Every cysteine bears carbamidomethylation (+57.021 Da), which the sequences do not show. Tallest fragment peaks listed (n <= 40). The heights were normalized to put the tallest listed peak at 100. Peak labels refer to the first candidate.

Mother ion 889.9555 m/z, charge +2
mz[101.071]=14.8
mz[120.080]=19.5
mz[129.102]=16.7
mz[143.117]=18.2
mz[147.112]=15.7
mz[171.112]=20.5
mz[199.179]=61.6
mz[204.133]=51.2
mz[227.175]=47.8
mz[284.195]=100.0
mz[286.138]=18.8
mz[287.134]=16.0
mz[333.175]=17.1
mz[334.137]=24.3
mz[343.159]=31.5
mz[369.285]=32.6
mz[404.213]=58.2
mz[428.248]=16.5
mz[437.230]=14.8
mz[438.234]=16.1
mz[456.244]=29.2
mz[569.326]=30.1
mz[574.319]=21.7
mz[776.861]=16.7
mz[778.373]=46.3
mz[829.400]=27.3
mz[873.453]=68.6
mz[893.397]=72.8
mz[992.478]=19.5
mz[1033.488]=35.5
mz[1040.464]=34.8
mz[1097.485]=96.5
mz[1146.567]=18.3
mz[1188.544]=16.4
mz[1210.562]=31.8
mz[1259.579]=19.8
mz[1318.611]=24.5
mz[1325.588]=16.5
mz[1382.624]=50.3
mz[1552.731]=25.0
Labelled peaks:
120.080 imm. F
129.102 y1-H2O
143.117 int LG-CO
147.112 y1
171.112 int LG
199.179 a2
204.133 y2
227.175 b2
284.195 b3
286.138 int LGD
333.175 y3
343.159 int GLGD
404.213 y4
569.326 b6
574.319 y6
776.861 y16^2+
778.373 y8
829.400 y9-CH4SO
893.397 y9
1033.488 y11-CH4SO
1040.464 y10
1097.485 y11
1146.567 y12-CH4SO
1188.544 b12-NH3
1210.562 y12
1318.611 y14-CH4SO
1325.588 y13
1382.624 y14
1552.731 y16
Top candidate: ILGLGDLGFN[Deamidated]GM[Oxidation]GIAEGK
Reliability: 99%
Competing matches: nothing close
Mods: deamidation on N10 and oxidation on M12
Calculated monoisotopic mass: 1777.8920 Da
Precursor mass error: +2.5 ppm
Share of listed intensity explained: 79%
Precursor neutral mass: 1777.896 Da
Residues the ladder does not order: G11-M12, G13-I14

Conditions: Sample origin: Marchantia polymorpha. Proteins were subjected to digestion with trypsin. Setup: Q Exactive Plus, HCD.